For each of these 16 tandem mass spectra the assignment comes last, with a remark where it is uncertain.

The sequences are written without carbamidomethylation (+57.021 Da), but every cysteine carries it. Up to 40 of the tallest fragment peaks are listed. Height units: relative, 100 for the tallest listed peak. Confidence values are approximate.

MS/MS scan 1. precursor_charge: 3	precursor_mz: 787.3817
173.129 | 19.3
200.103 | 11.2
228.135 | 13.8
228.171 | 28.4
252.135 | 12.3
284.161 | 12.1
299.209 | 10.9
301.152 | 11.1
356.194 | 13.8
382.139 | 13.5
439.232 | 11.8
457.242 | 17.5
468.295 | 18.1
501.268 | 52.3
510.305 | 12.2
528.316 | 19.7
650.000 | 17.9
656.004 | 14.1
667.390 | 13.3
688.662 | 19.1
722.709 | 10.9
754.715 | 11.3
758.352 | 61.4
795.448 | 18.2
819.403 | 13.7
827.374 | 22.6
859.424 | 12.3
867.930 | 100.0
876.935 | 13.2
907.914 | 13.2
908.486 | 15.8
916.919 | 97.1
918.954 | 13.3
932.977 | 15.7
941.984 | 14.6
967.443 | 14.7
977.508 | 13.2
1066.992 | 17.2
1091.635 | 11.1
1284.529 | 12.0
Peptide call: unassigned
Observed mass: 2359.123 Da

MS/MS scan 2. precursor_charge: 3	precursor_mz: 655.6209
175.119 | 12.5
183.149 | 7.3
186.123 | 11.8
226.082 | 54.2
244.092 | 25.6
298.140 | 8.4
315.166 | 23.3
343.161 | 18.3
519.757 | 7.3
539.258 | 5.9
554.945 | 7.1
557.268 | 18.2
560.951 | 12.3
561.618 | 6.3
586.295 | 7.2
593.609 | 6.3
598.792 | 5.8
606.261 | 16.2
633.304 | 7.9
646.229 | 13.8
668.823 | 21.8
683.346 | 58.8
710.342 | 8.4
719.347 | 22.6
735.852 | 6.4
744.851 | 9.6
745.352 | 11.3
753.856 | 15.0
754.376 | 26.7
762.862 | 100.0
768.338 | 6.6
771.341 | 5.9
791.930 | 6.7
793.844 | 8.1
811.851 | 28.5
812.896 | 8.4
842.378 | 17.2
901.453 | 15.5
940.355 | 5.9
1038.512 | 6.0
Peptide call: (+42.01)-SNVSTAS(+79.97)GTHFAPPQADR (98%)
Calculated monoisotopic mass: 1963.8425 Da | Precursor error: -0.8 ppm | Intensity explained: 71% | Cleavages seen: 10 of 17 | Observed mass: 1963.841 Da
Labelled peaks: 762.862 y15-H3PO4^2; 683.346 y6; 226.082 b2-H2O; 811.851 y15^2; 754.376 y7; 244.092 b2; 315.166 a3; 719.347 y14-H3PO4^2; 668.823 y13-H3PO4^2; 343.161 b3; 901.453 y8; 753.856 b15-H3PO4^2; 175.119 y1; 793.844 b15-H2O^2; 633.304 y12-H3PO4^2; 519.757 y9^2; 586.295 y5; 768.338 y14^2; 1038.512 y9; 598.792 y11^2

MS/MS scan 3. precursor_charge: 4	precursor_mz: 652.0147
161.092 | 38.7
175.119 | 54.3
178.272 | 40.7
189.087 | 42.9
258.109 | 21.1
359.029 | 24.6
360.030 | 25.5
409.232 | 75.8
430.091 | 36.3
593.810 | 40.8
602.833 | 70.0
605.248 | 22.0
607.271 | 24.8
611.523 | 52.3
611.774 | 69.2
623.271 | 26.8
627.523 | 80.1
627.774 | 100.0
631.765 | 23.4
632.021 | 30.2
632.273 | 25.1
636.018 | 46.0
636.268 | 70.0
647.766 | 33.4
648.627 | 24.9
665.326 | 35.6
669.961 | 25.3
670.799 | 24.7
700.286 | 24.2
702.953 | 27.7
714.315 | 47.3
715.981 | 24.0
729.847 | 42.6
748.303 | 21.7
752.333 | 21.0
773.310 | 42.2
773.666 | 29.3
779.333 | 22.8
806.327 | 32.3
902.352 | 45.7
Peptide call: unknown
Observed mass: 2604.030 Da

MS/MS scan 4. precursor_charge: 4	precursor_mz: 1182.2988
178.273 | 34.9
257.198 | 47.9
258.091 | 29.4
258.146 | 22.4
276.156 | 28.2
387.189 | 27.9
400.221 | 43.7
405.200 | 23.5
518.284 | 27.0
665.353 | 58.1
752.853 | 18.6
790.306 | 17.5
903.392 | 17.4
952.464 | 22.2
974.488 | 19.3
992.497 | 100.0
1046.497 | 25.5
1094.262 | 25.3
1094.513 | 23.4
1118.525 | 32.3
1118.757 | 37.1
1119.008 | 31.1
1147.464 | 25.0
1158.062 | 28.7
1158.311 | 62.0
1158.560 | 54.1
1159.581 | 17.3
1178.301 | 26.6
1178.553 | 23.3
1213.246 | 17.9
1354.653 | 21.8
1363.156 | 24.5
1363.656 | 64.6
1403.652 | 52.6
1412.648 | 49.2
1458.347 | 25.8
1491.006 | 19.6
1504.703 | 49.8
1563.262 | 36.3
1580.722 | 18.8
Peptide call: no reliable match
Observed mass: 4725.166 Da

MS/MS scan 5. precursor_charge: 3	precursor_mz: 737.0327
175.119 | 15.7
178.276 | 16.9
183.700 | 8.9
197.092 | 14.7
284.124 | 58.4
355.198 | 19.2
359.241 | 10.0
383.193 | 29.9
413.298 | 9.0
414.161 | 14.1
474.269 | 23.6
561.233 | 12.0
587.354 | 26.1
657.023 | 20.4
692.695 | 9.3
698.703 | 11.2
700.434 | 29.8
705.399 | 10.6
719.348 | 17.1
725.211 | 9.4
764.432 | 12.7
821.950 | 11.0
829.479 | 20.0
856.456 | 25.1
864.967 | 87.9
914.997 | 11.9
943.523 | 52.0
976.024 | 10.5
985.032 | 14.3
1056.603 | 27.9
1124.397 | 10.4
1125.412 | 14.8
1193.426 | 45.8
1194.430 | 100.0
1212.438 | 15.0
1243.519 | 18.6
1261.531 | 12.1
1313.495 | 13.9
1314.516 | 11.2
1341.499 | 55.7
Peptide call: (+42.01)-TAS(+79.97)VSNTQNKLNELLDAIR (60%) / (+42.01)-T(+79.97)ASVSNTQNKLNELLDAIR (35%)
Observed mass: 2208.076 Da
Labelled peaks for the first candidate: 864.967 y15^2; 284.124 b3-H3PO4; 943.523 y8; 383.193 b4-H3PO4; 700.434 y6; 1056.603 y9; 587.354 y5; 856.456 y15-NH3^2; 474.269 y4; 829.479 y7; 175.119 y1; 197.092 b2-H2O; 764.432 y13^2; 705.399 y12-NH3^2; 359.241 y3

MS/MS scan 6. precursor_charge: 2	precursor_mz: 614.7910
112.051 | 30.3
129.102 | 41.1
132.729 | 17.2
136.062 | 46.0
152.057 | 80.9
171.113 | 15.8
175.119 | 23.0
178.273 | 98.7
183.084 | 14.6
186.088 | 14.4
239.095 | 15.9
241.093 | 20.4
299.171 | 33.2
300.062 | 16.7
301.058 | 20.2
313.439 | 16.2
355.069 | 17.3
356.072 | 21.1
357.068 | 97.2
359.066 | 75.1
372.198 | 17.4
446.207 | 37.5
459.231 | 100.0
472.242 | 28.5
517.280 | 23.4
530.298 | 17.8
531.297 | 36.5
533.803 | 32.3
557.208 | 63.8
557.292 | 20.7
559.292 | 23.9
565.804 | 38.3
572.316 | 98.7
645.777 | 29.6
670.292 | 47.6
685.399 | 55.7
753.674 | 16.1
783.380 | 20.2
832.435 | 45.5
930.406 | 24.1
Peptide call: LGQM(+15.99)IISQS(+79.97)R (90%) / LGQM(+15.99)IIS(+79.97)QSR (5%)
Calculated monoisotopic mass: 1227.5683 Da | Precursor error: -0.7 ppm | Intensity explained: 47% | Cleavages seen: 6 of 9 | Observed mass: 1227.567 Da
Labelled peaks for the first candidate: 459.231 y4-H3PO4; 572.316 y5-H3PO4; 557.208 y4; 685.399 y6-H3PO4; 670.292 y5; 832.435 y7-H3PO4; 565.804 prec-H3PO4^2; 446.207 b4; 531.297 a5; 299.171 b3; 930.406 y7; 559.292 b5; 175.119 y1; 783.380 y6; 372.198 y3-H3PO4; 171.113 b2; 186.088 int. GQ

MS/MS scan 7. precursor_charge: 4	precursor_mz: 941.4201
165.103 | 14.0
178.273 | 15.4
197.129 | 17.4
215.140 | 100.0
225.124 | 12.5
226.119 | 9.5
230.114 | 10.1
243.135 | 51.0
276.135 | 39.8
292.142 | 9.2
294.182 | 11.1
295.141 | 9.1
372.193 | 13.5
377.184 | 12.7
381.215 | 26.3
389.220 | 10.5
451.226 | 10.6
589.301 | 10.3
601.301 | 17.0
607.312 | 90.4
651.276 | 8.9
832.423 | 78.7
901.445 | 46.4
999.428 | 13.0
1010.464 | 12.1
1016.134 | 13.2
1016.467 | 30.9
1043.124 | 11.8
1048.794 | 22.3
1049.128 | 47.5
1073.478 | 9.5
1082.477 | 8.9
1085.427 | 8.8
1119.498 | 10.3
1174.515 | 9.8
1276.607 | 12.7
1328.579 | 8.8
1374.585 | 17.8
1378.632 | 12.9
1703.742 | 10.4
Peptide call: unknown
Observed mass: 3761.651 Da

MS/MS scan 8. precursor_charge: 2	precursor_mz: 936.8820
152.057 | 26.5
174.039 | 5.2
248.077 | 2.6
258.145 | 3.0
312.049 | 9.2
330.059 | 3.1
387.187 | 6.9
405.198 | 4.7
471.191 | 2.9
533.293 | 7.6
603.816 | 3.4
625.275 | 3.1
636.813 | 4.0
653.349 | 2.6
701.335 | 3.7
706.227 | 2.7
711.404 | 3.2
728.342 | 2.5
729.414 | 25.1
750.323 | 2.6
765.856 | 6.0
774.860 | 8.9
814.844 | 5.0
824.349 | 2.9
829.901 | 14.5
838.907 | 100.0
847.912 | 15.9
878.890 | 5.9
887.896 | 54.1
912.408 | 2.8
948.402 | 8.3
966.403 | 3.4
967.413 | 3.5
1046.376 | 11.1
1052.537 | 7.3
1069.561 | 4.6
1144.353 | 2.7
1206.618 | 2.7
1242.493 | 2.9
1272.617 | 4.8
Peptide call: (+42.01)-MES(+79.97)VHS(+79.97)RDPVKEEK (99%)
Calculated monoisotopic mass: 1871.7526 Da | Precursor error: -1.7 ppm | Intensity explained: 38% | Cleavages seen: 4 of 13 | Observed mass: 1871.749 Da
Labelled peaks: 887.896 prec-H3PO4^2; 729.414 y6; 1046.376 b8-H3PO4; 533.293 y4; 387.187 y3-H2O; 814.844 b13-H3PO4^2; 405.198 y3; 1069.561 y9-H3PO4; 603.816 y10-H3PO4^2; 711.404 y6-H2O; 258.145 y2-H2O; 471.191 b4-H3PO4; 1242.493 b10-H3PO4; 1206.618 y10-H3PO4; 1144.353 b8; 706.227 b5; 653.349 y11-H3PO4^2; 750.323 b12-H3PO4^2

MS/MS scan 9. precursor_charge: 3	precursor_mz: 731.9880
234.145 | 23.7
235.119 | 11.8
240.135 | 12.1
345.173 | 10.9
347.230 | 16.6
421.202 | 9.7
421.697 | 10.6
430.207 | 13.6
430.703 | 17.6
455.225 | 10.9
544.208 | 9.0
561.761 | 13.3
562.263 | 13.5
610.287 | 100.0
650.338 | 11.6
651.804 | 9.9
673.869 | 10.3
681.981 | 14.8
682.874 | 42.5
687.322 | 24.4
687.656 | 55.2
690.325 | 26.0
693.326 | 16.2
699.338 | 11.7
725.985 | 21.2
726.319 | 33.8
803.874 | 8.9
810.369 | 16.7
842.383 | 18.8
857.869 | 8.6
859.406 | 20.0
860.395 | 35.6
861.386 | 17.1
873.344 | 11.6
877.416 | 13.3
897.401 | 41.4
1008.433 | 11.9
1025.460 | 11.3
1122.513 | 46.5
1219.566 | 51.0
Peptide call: QSEKPHST(+79.97)PPQSCTSDLSK (60%) / QSEKPHS(+79.97)TPPQSCTSDLSK (20%) / QS(+79.97)EKPHSTPPQSCTSDLSK (20%)
Observed mass: 2192.942 Da
Labelled peaks for the first candidate: 610.287 y11^2; 1219.566 y11; 1122.513 y10; 897.401 y8; 726.319 prec-NH3^3; 690.325 b6-NH3; 234.145 y2; 725.985 prec-H2O^3; 810.369 y7; 347.230 y3; 562.263 y10^2 isotope; 561.761 y10^2; 877.416 b8-H3PO4; 1008.433 y9-NH3; 235.119 int. PH; 650.338 y6; 1025.460 y9; 455.225 b4-H2O; 345.173 b6-H2O^2; 651.804 y12-H3PO4^2

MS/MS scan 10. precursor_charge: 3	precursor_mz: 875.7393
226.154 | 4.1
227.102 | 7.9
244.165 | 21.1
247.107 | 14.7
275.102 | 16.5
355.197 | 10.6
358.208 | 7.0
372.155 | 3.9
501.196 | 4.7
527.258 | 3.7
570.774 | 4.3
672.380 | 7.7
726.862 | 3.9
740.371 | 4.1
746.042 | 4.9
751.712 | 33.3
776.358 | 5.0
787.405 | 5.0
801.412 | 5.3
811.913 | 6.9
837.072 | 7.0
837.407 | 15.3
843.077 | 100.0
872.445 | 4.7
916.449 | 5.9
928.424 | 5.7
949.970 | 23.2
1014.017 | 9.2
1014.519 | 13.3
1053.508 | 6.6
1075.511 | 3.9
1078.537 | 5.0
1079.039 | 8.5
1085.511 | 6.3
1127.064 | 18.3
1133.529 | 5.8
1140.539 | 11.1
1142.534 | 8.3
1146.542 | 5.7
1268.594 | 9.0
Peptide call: (+42.01)-S(+79.97)YPEKFEGIAIQSHEDWKNPK (99%)
Calculated monoisotopic mass: 2624.1948 Da | Precursor error: +0.5 ppm | Intensity explained: 86% | Cleavages seen: 14 of 20 | Observed mass: 2624.196 Da
Labelled peaks: 843.077 prec-H3PO4^3; 751.712 y19^3; 949.970 y16^2; 244.165 y2; 1127.064 y19^2; 275.102 b2-H3PO4; 1014.519 y17^2 isotope; 1140.539 y9; 355.197 int. PEK; 1014.017 y17^2; 1268.594 y10; 1079.039 y18^2 isotope; 1142.534 b19-H3PO4^2; 227.102 int. PE; 672.380 y5; 358.208 y3; 811.913 y14^2; 1053.508 y8; 1085.511 b18-H3PO4^2; 916.449 y7; 1146.542 b10-H3PO4; 928.424 b16-H3PO4^2; 787.405 y6; 776.358 b6-H3PO4; 1078.537 y18^2; 501.196 b4-H3PO4; 570.774 y9^2; 226.154 y2-H2O; 372.155 b3-H3PO4; 726.862 y12^2; 1075.511 b9-H3PO4; 527.258 y8^2

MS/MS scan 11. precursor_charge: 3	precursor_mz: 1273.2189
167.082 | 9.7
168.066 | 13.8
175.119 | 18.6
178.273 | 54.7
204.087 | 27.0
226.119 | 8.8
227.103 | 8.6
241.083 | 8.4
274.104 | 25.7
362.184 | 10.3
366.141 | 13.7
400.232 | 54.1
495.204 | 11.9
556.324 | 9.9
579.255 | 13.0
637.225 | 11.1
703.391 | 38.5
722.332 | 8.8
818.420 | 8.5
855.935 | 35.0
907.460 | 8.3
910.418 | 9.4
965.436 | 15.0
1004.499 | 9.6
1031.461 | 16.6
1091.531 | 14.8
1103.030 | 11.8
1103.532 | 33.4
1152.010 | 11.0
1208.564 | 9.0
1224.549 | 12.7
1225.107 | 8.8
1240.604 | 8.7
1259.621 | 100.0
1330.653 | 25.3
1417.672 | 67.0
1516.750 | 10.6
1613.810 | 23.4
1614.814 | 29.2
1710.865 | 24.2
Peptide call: no peptide assigned
Observed mass: 3816.635 Da

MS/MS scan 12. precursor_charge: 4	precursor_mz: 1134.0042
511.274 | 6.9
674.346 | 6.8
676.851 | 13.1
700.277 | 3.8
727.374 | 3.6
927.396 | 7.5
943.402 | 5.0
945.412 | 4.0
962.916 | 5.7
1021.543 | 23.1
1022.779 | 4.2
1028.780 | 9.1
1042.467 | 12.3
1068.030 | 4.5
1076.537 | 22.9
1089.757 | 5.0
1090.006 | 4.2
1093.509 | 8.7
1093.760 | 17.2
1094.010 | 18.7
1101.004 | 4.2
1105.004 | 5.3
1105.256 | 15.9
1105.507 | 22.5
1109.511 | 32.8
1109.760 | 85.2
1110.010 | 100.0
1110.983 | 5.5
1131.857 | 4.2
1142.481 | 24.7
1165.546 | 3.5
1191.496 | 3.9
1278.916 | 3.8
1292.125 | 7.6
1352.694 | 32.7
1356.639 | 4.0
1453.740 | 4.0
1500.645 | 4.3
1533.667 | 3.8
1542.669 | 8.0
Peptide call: unidentified
Observed mass: 4531.988 Da

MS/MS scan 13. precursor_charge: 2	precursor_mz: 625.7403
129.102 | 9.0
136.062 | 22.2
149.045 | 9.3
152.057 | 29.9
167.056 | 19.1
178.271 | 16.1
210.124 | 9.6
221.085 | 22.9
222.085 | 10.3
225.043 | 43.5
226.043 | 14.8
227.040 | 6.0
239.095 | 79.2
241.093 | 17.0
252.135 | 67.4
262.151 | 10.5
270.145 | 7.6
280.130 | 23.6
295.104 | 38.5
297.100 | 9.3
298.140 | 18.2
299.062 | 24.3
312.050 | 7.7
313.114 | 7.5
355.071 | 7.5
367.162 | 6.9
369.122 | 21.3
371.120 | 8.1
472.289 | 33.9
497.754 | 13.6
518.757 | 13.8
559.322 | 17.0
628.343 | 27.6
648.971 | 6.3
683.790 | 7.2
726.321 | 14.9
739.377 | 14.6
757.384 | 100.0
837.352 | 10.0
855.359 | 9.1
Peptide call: (+42.01)-S(+79.97)SVES(+79.97)SPISR (40%) / (+42.01)-SS(+79.97)VES(+79.97)SPISR (25%) / (+42.01)-S(+79.97)SVESS(+79.97)PISR (15%) / (+42.01)-SS(+79.97)VESS(+79.97)PISR (15%)
Observed mass: 1249.466 Da
Labelled peaks for the first candidate: 757.384 y7-H3PO4; 472.289 y4; 628.343 y6-H3PO4; 298.140 b3-H3PO4; 559.322 y5; 726.321 y6; 262.151 y2; 837.352 y7-H2O; 855.359 y7

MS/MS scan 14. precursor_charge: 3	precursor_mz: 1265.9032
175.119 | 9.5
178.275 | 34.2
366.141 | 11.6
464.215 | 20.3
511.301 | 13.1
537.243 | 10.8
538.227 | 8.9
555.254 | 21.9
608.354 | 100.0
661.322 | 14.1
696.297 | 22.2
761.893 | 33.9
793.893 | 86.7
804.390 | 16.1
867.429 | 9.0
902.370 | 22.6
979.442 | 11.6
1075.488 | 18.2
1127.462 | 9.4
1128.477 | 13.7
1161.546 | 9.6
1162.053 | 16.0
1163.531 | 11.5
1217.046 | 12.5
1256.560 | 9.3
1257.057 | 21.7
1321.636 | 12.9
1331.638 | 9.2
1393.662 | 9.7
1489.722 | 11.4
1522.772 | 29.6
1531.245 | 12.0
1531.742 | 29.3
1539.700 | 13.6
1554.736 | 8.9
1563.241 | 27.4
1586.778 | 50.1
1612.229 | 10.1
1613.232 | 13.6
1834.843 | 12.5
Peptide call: no reliable match
Observed mass: 3794.688 Da

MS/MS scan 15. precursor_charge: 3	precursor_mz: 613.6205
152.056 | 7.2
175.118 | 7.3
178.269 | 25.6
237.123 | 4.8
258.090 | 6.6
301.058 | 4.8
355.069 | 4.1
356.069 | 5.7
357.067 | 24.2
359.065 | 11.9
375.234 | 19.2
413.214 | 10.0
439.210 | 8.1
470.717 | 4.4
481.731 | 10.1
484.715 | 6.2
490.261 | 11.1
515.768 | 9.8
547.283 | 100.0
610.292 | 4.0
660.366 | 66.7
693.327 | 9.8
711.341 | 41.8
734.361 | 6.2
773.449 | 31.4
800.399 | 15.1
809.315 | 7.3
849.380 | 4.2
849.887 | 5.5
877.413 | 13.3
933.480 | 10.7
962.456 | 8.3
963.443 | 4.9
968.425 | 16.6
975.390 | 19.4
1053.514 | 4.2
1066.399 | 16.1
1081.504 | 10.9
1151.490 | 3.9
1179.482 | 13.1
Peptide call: (+42.01)-VDARGS(+79.97)TPCLIGDSIR (70%) / (+42.01)-VDARGST(+79.97)PCLIGDSIR (25%)
Observed mass: 1837.840 Da
Labelled peaks for the first candidate: 547.283 y5; 660.366 y6; 711.341 b7-H3PO4; 773.449 y7; 375.234 y3; 968.425 b9-H3PO4; 1066.399 b9; 800.399 y15-H3PO4^2; 1179.482 b10; 490.261 y4; 1081.504 b10-H3PO4; 933.480 y8; 515.768 y9^2; 175.118 y1; 809.315 b7; 258.090 int. PC; 484.715 b9-H3PO4^2; 849.887 y15^2 isotope; 237.123 y4-NH3^2; 849.380 y15^2; 610.292 b6-H3PO4; 1151.490 a10

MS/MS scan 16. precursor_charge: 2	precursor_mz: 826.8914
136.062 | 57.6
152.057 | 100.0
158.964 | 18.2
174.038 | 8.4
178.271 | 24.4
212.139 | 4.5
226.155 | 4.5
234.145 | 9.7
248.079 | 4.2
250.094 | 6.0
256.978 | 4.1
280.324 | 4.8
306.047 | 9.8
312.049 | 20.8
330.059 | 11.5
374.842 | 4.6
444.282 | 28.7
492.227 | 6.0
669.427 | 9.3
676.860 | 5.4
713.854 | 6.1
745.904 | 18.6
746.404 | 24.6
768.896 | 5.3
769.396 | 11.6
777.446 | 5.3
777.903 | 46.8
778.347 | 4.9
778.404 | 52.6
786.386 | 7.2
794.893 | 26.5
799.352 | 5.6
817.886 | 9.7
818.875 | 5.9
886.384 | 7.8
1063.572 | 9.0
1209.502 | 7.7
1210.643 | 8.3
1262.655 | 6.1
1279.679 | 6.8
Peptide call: KM(+15.99)S(+79.97)FSGYSPKPISK (98%)
Calculated monoisotopic mass: 1651.7681 Da | Precursor error: +0.1 ppm | Intensity explained: 40% | Cleavages seen: 5 of 13 | Observed mass: 1651.768 Da
Labelled peaks: 778.404 prec-H3PO4^2 isotope; 777.903 prec-H3PO4^2; 444.282 y4; 794.893 prec-CH4SO^2; 817.886 prec-H2O^2; 234.145 y2; 669.427 y6; 1063.572 y10; 1210.643 y11; 886.384 b8-H3PO4; 1209.502 b10; 1279.679 y12-H3PO4; 713.854 y13-H3PO4^2; 492.227 b4-H3PO4; 799.352 b7-H3PO4; 212.139 b2-CH4SO

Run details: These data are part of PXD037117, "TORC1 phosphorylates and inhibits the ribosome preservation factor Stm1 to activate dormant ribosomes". Species listed for the study: Saccharomyces cerevisiae and Homo sapiens. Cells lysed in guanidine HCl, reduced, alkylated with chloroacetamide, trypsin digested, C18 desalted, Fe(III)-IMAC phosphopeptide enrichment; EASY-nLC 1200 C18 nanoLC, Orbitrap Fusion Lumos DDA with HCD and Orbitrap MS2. The peptides were measured on Orbitrap Fusion Lumos.